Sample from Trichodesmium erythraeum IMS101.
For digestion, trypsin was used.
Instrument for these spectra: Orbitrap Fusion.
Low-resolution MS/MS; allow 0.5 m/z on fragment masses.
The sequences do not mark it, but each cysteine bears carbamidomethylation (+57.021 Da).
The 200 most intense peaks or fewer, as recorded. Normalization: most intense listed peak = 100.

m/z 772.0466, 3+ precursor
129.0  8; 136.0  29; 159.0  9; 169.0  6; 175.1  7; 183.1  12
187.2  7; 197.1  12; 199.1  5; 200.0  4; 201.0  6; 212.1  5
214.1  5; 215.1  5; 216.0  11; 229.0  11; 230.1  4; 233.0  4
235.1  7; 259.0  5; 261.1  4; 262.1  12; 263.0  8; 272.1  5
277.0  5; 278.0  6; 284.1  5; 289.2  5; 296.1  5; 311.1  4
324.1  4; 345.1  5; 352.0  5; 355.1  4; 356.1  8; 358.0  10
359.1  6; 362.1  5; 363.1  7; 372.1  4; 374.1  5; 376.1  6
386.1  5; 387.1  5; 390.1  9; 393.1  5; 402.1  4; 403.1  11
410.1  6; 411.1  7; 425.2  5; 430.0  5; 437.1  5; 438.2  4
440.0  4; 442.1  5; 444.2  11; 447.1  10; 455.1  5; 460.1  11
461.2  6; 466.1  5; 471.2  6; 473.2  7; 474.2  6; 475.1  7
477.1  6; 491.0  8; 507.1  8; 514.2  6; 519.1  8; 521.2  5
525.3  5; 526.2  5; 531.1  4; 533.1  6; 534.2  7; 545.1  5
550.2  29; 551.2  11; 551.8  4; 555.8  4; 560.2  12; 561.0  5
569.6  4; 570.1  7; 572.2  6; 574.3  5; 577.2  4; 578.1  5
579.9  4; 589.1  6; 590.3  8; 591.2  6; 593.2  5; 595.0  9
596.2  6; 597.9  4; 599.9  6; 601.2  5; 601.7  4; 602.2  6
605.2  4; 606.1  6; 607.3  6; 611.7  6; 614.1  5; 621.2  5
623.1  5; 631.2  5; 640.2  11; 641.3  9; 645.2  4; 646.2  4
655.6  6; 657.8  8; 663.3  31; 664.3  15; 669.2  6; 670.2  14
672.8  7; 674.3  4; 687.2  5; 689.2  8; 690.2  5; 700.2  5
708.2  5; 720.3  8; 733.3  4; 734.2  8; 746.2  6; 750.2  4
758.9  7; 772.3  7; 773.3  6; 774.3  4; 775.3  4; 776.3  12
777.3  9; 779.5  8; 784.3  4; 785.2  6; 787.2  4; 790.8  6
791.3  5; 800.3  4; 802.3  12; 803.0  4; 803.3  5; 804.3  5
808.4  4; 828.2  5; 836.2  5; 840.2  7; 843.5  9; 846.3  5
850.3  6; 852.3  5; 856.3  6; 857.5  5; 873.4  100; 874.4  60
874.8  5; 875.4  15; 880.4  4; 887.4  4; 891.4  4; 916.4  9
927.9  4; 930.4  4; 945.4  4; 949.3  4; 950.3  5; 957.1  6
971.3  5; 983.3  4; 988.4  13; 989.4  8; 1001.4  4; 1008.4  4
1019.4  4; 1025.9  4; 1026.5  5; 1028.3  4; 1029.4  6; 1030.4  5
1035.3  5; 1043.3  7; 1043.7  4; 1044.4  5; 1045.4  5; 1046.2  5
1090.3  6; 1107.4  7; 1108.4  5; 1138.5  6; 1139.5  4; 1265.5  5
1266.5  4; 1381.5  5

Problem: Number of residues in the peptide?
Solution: Residues: 19.

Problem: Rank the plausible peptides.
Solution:
1. TNFNYPVVNNYDPLLFNNR (confidence 0.99)

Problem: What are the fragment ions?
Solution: 136.0 is imm(Y), 175.1 is y_1, 216.0 is b_2, 363.1 is b_3, 403.1 is y_3, 460.1 is b_4-NH3, 477.1 is b_4, 550.2 is y_4, 551.2 is y_4 isotope, 640.2 is b_5, 663.3 is y_5, 664.3 is y_5 isotope, 720.3 is b_6-NH3, 776.3 is y_6, 873.4 is y_7, 874.4 is y_7 isotope, 988.4 is y_8, 989.4 is y_8 isotope, 1265.5 is y_10, 1266.5 is y_10 isotope

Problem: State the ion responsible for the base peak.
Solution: You are looking at y_7 at m/z 873.4, which corresponds to the last 7 residues (PLLFNNR), charge 1+.

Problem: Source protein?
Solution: Chromosome segregation ATPase-like protein (Tery_1497, Q115P0), residues 201 to 219.